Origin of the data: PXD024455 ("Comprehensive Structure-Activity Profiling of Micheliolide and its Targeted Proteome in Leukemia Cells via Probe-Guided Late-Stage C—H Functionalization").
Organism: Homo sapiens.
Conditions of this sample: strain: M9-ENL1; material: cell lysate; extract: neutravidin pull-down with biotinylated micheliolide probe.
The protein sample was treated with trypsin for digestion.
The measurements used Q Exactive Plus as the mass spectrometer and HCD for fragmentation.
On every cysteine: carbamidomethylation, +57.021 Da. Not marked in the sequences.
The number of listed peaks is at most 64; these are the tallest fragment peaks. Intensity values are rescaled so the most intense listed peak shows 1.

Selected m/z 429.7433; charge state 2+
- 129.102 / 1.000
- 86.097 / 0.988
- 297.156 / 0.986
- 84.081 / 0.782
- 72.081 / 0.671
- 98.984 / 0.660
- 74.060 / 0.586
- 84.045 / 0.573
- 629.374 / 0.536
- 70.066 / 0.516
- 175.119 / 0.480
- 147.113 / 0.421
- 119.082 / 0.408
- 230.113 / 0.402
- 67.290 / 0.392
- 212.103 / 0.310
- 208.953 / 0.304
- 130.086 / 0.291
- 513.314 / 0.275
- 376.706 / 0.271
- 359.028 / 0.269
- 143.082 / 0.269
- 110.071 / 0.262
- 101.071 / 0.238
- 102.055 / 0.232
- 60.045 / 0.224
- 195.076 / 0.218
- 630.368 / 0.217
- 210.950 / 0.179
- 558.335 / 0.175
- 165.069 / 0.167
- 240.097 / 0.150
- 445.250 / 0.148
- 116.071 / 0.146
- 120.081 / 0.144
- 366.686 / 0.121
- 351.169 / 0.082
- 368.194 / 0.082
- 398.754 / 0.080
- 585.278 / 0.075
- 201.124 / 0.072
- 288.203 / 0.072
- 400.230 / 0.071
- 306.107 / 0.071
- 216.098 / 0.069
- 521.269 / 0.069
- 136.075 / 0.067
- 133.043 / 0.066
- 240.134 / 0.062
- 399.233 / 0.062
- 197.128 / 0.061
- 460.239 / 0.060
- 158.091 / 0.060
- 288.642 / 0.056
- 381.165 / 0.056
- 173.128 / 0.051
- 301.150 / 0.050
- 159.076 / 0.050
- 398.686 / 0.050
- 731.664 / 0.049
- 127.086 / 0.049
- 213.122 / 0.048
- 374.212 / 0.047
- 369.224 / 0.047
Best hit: TQALAQAR (0.99)
Chemical formula: C35H63N13O12
Calculated monoisotopic mass: 857.4719 Da
Bonds covered: 5 of 7
Protein: E3 ubiquitin-protein ligase TRIM65 (TRIM65, Q6PJ69)
Taxon: Homo sapiens
Observed mass: 857.472 Da
Stretches of unproven order: T1-Q2, Q6-A7
Peak assignments: 175.119 y1 | 374.212 y3 | 445.250 y4 | 558.335 y5 | 629.374 y6 | 230.113 b2 | 301.150 b3 | 158.091 y1-NH3 | 212.103 b2-H2O | 74.060 a1 | 84.045 imm. Q-NH3 | 86.097 imm. L/I | 101.071 imm. Q